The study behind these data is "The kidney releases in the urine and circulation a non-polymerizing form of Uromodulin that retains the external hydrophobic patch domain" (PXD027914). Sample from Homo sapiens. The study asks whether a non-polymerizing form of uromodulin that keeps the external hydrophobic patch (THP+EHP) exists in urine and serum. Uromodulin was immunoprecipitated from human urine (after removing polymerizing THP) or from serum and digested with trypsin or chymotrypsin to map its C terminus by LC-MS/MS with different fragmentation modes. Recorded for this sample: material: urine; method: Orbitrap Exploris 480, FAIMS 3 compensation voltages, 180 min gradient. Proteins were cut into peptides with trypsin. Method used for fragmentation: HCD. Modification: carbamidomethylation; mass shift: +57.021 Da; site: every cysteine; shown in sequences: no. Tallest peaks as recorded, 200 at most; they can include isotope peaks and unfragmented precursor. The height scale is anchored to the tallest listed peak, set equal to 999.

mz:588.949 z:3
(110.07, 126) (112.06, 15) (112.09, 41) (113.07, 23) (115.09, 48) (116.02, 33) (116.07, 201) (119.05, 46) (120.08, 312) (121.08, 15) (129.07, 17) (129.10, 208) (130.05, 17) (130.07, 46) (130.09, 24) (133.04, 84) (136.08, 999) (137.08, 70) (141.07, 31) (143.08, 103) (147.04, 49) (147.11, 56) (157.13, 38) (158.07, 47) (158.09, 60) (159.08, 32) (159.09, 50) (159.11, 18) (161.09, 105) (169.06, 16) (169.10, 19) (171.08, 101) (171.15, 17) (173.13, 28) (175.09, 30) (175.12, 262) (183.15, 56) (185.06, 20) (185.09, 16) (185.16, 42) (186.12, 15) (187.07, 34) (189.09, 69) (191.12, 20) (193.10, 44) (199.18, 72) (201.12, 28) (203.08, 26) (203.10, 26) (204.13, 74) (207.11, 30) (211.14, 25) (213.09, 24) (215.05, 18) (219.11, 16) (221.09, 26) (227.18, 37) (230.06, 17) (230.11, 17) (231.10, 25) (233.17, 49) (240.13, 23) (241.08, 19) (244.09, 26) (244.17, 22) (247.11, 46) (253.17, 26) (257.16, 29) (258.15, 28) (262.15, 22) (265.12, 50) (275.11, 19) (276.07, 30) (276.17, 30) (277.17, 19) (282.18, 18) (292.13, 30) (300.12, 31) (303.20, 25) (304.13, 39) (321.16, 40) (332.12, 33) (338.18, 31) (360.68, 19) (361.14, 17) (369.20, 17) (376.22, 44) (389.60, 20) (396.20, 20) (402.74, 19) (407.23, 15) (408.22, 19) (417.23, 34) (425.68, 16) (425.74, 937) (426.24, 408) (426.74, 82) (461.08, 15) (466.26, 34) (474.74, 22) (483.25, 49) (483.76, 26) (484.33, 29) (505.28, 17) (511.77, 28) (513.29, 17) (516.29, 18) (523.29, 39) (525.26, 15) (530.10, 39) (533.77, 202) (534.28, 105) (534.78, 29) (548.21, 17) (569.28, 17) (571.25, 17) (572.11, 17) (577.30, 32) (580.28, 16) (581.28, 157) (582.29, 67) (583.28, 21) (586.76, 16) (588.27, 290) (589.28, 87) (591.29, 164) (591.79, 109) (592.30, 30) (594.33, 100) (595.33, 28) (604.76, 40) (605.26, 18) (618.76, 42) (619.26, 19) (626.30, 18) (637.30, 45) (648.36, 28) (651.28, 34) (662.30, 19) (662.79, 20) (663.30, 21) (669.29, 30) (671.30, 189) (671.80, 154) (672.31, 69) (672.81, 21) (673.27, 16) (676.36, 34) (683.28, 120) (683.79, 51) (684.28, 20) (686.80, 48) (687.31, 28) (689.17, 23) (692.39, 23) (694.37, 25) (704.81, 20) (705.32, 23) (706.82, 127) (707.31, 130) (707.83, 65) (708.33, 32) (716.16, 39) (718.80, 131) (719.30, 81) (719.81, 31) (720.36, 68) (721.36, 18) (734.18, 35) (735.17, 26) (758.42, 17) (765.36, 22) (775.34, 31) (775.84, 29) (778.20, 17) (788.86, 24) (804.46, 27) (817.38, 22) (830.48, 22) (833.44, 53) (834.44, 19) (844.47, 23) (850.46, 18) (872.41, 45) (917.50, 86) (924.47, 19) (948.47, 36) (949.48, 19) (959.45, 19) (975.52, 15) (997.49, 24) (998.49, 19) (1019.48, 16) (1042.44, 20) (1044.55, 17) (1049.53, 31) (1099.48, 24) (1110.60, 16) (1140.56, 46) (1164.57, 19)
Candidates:
1) LLEEYTGSDYQYVGK | probable
Modifications: none
Chemical formula: C80H117N17O28
Theoretical neutral mass: 1763.8254 Da
Matched intensity: 17%
Neutral mass: 1763.825 Da
Cleavage: one end was not made by the enzyme
Peaks accounted for: 136.08 -> Imm-Y; 129.10 -> y1-H2O; 594.33 -> y5; 204.13 -> y2; 199.18 -> a2; 137.08 -> Imm-Y iso1; 147.11 -> y1; 872.41 -> y7; 227.18 -> b2; 466.26 -> y4; 577.30 -> y5-NH3; 595.33 -> y5 iso1; 303.20 -> y3; 1099.48 -> y10-H2O; 130.09 -> y1-NH3; 705.32 -> y12++; 817.38 -> y14-H2O++; 583.28 -> prec-NH3+++; 959.45 -> y8; 186.12 -> y2-H2O